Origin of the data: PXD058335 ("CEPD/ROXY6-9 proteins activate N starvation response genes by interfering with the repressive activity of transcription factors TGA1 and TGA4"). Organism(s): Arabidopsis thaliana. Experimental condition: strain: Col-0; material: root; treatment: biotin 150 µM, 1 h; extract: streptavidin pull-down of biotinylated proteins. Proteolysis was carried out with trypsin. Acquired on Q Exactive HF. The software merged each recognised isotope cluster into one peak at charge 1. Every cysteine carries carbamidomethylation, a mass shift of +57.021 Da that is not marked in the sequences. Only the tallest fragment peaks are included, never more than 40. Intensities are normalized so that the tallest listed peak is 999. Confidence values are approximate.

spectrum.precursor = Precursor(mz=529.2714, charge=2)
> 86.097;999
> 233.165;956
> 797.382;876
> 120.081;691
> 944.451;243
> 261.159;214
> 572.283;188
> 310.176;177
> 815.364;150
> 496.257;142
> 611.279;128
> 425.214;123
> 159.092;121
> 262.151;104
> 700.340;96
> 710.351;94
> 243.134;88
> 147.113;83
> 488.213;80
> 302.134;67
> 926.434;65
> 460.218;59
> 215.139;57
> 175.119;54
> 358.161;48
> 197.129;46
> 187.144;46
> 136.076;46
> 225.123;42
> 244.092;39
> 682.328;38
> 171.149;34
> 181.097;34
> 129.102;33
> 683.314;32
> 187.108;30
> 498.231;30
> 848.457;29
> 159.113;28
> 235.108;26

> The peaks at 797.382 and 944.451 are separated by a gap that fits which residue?
Here the gap is 147.069, a match for phenylalanine (F) with its residue mass of 147.068.

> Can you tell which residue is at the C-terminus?
The residue is lysine (K).

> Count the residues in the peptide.
The peptide is 8 residues long.

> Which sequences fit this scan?
LFSVDWYK
Confidence: confident
Other candidates: nothing close

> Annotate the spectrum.
86.097 [immonium L/I] | 120.081 [immonium F] | 129.102 [y1-H2O] | 136.076 [immonium Y] | 147.113 [y1] | 159.092 [immonium W] | 159.113 [SV-CO internal] | 187.108 [SV internal] | 233.165 [a2] | 235.108 [FS internal] | 261.159 [b2] | 302.134 [SVD internal] | 310.176 [y2] | 488.213 [SVDW internal] | 496.257 [y3] | 611.279 [y4] | 710.351 [y5] | 797.382 [y6] | 926.434 [y7-H2O] | 944.451 [y7]

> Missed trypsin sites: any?
None were missed.

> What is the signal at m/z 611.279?
Ion: y4. m/z: 611.279. Corresponds to the last 4 residues (DWYK), charge 1+.